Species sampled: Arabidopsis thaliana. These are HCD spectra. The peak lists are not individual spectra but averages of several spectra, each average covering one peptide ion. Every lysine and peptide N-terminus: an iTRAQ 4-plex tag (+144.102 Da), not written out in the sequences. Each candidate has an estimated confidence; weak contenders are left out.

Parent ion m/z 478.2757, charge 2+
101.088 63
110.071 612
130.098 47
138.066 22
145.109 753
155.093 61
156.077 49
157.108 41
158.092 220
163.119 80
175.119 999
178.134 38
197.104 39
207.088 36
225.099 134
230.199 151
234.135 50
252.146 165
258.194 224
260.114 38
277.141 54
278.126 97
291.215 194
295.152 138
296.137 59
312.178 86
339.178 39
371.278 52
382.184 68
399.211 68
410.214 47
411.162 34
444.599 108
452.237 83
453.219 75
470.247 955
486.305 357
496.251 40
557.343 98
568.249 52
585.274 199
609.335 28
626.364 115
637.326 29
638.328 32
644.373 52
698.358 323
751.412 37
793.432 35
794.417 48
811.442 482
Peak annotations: 175.119 = y1, 312.178 = y2, 399.211 = y3, 470.247 = y4, 585.274 = y5, 698.358 = y6, 258.194 = b1, 371.278 = b2, 486.305 = b3, 557.343 = b4, 644.373 = b5, 157.108 = y1-H2O, 158.092 = y1-NH3, 295.152 = y2-NH3, 382.184 = y3-NH3, 452.237 = y4-H2O, 453.219 = y4-NH3, 568.249 = y5-NH3, 626.364 = b5-H2O, 230.199 = a1, 197.104 = internal SH-CO, 207.088 = internal SH-H2O, 225.099 = internal SH, 278.126 = internal ASH-H2O, 296.137 = internal ASH, 411.162 = internal DASH, 110.071 = imm(H), 145.109 = whole tag
Call: LLDASHR
Certainty: high, 99%
Mods: only the fixed ones
Formula: C38[13C]3H70N13[15N]O12
Cleavages seen: 6 of 6